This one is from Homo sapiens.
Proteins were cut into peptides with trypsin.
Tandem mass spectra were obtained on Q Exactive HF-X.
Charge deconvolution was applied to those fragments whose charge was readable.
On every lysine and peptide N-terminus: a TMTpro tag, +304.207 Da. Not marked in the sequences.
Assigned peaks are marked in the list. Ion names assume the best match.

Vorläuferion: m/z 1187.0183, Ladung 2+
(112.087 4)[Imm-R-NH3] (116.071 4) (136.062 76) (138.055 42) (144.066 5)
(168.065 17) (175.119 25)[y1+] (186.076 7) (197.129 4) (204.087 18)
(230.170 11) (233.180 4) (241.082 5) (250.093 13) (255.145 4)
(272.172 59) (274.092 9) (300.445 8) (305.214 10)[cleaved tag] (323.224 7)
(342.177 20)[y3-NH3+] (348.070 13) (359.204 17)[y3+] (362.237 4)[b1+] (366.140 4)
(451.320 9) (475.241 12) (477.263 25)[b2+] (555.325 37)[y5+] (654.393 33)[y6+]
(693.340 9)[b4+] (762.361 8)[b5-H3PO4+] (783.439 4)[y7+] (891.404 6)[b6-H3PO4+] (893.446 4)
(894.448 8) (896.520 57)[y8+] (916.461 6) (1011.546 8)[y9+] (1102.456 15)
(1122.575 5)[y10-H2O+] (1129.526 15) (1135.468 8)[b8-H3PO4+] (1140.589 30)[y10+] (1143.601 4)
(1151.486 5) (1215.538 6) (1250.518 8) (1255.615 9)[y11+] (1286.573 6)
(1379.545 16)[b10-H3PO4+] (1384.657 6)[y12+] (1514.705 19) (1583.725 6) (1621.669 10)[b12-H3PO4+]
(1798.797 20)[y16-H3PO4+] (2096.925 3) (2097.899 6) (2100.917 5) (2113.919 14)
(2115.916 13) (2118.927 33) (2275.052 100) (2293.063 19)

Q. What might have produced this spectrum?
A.
* GDSES(ph)EEDEDLEVPVPSR (95%)

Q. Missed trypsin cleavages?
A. It has none.

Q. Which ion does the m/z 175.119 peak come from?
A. The ion y1+ accounts for m/z 175.119: the last residue (R), charge 1+.